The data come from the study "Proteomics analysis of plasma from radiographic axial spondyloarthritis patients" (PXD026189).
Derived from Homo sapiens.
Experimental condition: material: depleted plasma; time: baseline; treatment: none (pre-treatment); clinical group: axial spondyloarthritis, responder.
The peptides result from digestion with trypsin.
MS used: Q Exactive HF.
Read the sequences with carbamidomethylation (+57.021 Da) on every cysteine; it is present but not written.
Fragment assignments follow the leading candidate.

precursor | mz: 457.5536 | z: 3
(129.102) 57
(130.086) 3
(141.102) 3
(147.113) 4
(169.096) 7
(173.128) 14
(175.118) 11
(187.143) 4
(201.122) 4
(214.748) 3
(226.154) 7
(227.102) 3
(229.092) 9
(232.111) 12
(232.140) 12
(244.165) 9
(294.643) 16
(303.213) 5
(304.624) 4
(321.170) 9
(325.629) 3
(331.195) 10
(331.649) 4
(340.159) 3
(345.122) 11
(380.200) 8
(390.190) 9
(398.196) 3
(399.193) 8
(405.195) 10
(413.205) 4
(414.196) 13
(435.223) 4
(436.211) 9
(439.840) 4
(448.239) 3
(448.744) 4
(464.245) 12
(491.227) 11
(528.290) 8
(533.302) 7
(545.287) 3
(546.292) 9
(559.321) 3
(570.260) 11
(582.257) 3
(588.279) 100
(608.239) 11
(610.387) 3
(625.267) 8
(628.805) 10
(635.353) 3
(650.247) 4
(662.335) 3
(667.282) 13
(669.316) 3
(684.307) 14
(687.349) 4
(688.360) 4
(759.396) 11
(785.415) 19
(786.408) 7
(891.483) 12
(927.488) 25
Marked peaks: {"147.113": "y_1", "244.165": "y_2", "331.195": "y_3", "491.227": "y_4", "588.279": "y_5", "294.643": "y_5++", "687.349": "y_6", "628.805": "y_11++", "570.260": "b_5", "684.307": "b_6", "129.102": "y_1-H2O", "130.086": "y_1-NH3", "226.154": "y_2-H2O", "667.282": "b_6-NH3", "345.122": "int PCS"}
Sequences that fit:
1. NPSRN[+0.9840]NVPCSPK - 65%
2. NPSRNN[+0.9840]VPCSPK - 25%
3. N[+0.9840]PSRNNVPCSPK - 5%
The fragments leave the site open.
Precursor neutral mass: 1369.639 Da